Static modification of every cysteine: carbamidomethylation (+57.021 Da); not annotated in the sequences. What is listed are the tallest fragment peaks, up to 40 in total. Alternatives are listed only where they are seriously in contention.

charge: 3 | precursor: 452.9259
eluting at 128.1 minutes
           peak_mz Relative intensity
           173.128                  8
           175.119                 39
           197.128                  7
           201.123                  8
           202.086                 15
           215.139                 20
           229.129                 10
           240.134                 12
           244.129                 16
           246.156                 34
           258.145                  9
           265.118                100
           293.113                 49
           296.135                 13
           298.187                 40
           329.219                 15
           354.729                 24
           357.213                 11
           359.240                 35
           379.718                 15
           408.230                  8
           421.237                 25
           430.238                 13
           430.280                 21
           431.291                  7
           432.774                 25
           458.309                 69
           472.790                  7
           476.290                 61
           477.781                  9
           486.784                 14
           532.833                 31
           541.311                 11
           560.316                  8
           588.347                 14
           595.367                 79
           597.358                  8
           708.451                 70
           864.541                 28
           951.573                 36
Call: YELSGVLHGLLR
Probability: 99%
Mods: none
Molecular formula: C62H101N17O17
Matched intensity: 72%
Protein: Threonine--tRNA ligase (thrS, O67583)
Location: 366-377
Species: Aquifex aeolicus
Order not fixed by the main ion series: G5-V6, G9-L11
Matched peaks: internal LS-CO at 173.128; y1 at 175.119; internal LS at 201.123; internal LSG-H2O at 240.134; internal SGV at 244.129; internal LSG at 258.145; a2 at 265.118; b2 at 293.113; y5²⁺ at 298.187; y6²⁺ at 354.729; internal LSGV at 357.213; y8²⁺ at 432.774; y4 at 458.309; y9²⁺ at 476.290; y10²⁺ at 532.833; y11-H2O²⁺ at 588.347; y5 at 595.367; y11²⁺ at 597.358; y6 at 708.451; y8 at 864.541; y9 at 951.573

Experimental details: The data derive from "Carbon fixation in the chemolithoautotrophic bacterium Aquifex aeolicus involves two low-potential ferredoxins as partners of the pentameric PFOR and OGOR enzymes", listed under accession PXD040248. Species: Aquifex aeolicus. Conditions of this sample: strain: VF5; material: cells; medium: SME mineral medium with thiosulfate under H2/CO2; time: late exponential phase; extract: total protein extract (5% SDS), S-Trap digestion. The protein sample was treated with trypsin for digestion. Fragmentation by HCD; spectra measured on Q Exactive.